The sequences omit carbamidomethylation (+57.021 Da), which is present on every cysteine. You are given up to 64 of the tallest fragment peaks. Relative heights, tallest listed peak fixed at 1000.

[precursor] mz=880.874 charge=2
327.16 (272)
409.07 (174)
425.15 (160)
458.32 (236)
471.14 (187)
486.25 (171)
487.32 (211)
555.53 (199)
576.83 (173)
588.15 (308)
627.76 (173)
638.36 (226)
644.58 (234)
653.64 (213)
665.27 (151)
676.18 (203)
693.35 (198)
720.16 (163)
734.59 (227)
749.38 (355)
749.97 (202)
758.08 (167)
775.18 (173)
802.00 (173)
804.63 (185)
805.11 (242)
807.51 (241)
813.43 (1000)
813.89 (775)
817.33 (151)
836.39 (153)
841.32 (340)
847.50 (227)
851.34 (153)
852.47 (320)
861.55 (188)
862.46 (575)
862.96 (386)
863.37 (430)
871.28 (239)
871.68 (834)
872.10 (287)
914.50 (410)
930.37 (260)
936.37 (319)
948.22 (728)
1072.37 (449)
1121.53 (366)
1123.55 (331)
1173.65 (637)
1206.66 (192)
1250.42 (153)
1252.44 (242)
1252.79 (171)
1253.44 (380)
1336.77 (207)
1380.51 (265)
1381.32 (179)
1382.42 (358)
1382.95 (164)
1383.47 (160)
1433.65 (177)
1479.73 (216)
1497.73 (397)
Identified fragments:
m/z 425.15: b_4
m/z 588.15: b_5
m/z 813.43: y_7
m/z 847.50: b_8
m/z 852.47: y_15(2+)
m/z 871.68: precursor-18(2+)
m/z 914.50: y_8
m/z 930.37: b_9-18
m/z 948.22: b_9
m/z 1072.37: y_10
m/z 1173.65: y_11
m/z 1336.77: y_12
m/z 1433.65: y_13-18
Sequence: GDHDYTGTTPGGYTYR
Estimated confidence: strong, 90%
Elemental formula: C76H105N21O28
Intensity explained: 31%
Backbone bonds with an ion: 6 of 15
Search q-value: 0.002
Source protein: Autophagy-related protein 27 (AB1Y20_017971, A0AB34JN66)
Residues: 65-80
Species: Prymnesium parvum
Observed mass: 1759.733 Da
Order taken from the database: D2-D4, G7-T8, P10-R16

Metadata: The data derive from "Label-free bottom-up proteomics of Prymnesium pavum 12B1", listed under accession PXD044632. The sample derives from Prymnesium parvum. The proteins underwent trypsin digestion. Mass spectrometer: Orbitrap Fusion. Fragmentation method: CID. Expect fragment mass errors of up to 0.5 m/z.